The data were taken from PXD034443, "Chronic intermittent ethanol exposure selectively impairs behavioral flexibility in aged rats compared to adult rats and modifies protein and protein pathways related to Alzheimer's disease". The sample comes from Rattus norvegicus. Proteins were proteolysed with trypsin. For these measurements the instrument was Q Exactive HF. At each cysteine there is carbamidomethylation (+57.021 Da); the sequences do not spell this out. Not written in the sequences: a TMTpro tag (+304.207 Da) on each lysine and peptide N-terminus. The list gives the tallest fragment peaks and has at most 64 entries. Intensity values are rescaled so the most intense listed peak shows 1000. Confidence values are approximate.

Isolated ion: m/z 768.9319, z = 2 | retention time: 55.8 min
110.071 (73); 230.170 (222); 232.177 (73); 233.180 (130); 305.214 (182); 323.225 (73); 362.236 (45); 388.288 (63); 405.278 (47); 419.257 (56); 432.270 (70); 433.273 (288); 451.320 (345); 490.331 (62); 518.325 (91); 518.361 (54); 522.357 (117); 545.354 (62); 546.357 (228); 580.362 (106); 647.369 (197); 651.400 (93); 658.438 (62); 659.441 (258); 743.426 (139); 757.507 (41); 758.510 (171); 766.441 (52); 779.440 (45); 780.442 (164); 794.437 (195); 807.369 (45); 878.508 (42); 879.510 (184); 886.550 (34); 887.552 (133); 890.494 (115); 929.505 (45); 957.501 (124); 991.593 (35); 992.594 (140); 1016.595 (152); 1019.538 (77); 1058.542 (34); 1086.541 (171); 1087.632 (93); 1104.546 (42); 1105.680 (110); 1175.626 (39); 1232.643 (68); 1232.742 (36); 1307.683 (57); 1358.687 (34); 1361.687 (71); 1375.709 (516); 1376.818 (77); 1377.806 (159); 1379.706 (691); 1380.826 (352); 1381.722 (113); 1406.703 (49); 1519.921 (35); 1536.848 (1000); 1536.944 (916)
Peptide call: GGVEFYEK
Est. probability: 99%
PTMs: only the fixed ones | Chemical formula: C59[13C]14H111N11[15N]4O20 | Calculated mass: 1535.8481 Da | Precursor mass error: +0.8 ppm | Matched intensity: 32% | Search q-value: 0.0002 | From protein: Transmembrane protein 177 (Tmem177, Q4KM93) | Location: 245-252 | Observed mass: 1535.849 Da
Peak assignments:
110.071 (73) unassigned; 230.170 (222) unassigned; 232.177 (73) unassigned; 233.180 (130) unassigned; 305.214 (182) whole tag; 323.225 (73) unassigned; 362.236 (45) b1; 388.288 (63) unassigned; 405.278 (47) unassigned; 419.257 (56) b2; 432.270 (70) unassigned; 433.273 (288) unassigned; 451.320 (345) y1; 490.331 (62) a3; 518.325 (91) b3; 518.361 (54) unassigned; 522.357 (117) unassigned; 545.354 (62) unassigned; 546.357 (228) unassigned; 580.362 (106) y2; 647.369 (197) b4; 651.400 (93) unassigned; 658.438 (62) unassigned; 659.441 (258) unassigned; 743.426 (139) y3; 757.507 (41) unassigned; 758.510 (171) unassigned; 766.441 (52) a5; 779.440 (45) unassigned; 780.442 (164) unassigned; 794.437 (195) b5; 807.369 (45) unassigned; 878.508 (42) unassigned; 879.510 (184) unassigned; 886.550 (34) unassigned; 887.552 (133) unassigned; 890.494 (115) y4; 929.505 (45) a6; 957.501 (124) b6; 991.593 (35) unassigned; 992.594 (140) unassigned; 1016.595 (152) unassigned; 1019.538 (77) y5; 1058.542 (34) a7; 1086.541 (171) b7; 1087.632 (93) unassigned; 1104.546 (42) unassigned; 1105.680 (110) unassigned; 1175.626 (39) y7; 1232.643 (68) unassigned; 1232.742 (36) unassigned; 1307.683 (57) unassigned; 1358.687 (34) unassigned; 1361.687 (71) unassigned; 1375.709 (516) unassigned; 1376.818 (77) unassigned; 1377.806 (159) unassigned; 1379.706 (691) unassigned; 1380.826 (352) unassigned; 1381.722 (113) unassigned; 1406.703 (49) unassigned; 1519.921 (35) unassigned; 1536.848 (1000) precursor; 1536.944 (916) unassigned
Another precursor seems to contribute: QIIVEEAK (2+, m/z 769.48): y2 522.357, b2 546.357, y3 651.400, b3 659.441, b4 758.510, y4 780.442, y5 879.510, b5 887.552, y6 992.594, b6 1016.595, b7 1087.632, y7 1105.680